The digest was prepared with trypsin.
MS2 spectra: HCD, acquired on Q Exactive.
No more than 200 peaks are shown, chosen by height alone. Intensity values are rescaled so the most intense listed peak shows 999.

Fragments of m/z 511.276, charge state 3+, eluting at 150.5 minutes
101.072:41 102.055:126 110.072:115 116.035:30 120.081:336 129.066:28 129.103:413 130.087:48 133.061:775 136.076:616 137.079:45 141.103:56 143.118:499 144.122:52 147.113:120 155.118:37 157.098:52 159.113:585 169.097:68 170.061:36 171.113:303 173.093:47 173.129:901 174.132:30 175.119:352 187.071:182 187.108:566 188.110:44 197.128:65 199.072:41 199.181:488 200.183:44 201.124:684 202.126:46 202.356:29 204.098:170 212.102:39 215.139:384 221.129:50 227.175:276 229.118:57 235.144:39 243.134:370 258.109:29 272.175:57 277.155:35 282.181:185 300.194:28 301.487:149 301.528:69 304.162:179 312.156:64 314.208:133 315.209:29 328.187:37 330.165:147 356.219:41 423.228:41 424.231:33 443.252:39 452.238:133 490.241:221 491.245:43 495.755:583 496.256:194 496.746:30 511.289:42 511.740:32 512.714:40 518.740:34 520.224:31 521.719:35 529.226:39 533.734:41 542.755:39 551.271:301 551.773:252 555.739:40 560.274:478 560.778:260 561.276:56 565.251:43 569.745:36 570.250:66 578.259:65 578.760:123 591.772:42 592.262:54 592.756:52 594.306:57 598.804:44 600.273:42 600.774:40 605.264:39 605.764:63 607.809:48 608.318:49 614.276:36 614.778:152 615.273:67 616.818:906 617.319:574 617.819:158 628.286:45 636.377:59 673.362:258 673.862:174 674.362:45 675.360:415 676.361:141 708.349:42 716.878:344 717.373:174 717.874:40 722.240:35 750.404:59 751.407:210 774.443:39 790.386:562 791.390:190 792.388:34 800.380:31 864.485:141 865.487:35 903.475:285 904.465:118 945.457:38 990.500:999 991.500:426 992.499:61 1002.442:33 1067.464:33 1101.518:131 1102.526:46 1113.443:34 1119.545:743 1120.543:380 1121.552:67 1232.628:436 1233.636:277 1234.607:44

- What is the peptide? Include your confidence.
  VSILESLDK(cam)WER
Confidence: fairly high, 90%

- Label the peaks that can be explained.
  102.055: imm(E)
159.113: a2
169.097: b2-H2O
173.129: SI-CO internal
174.132: SI-CO internal iso1
175.119: y1
187.108: b2
188.110: b2 iso1
199.181: IL-CO internal
200.183: IL-CO internal iso1
201.124: SI internal
202.126: SI internal iso1
215.139: LE-CO internal
227.175: IL internal
229.118: LD internal
243.134: LE internal
282.181: b3-H2O
300.194: b3
304.162: y2
312.156: LES-H2O internal
314.208: SIL internal
315.209: SIL internal iso1
330.165: LES internal
356.219: ILE internal
443.252: SILE internal
452.238: y6 2+
490.241: y3
491.245: y3 iso1
495.755: y7 2+
496.256: y7 2+ iso1
551.271: y8-H2O 2+
551.773: y8-H2O 2+ iso1
560.274: y8 2+
560.778: y8 2+ iso1
561.276: y8 2+ iso2
607.809: y9-H2O 2+
616.818: y9 2+
617.319: y9 2+ iso1
617.819: y9 2+ iso2
673.362: y10 2+
673.862: y10 2+ iso1
674.362: y10 2+ iso2
675.360: y4
676.361: y4 iso1
716.878: y11 2+
717.373: y11 2+ iso1
717.874: y11 2+ iso2
790.386: y5
791.390: y5 iso1
792.388: y5 iso2
903.475: y6
990.500: y7
991.500: y7 iso1
992.499: y7 iso2
1119.545: y8
1120.543: y8 iso1
1121.552: y8 iso2
1232.628: y9
1233.636: y9 iso1

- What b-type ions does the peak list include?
  b2 and b3.

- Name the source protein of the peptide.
  cAMP-dependent protein kinase type I regulatory subunit (Pka-R1, P16905, Drosophila melanogaster), residues 248 to 259; number of other genes with the same peptide: 14.

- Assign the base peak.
  The peak at m/z 990.500 is y7: the last 7 residues (SLDKWER), charge 1+.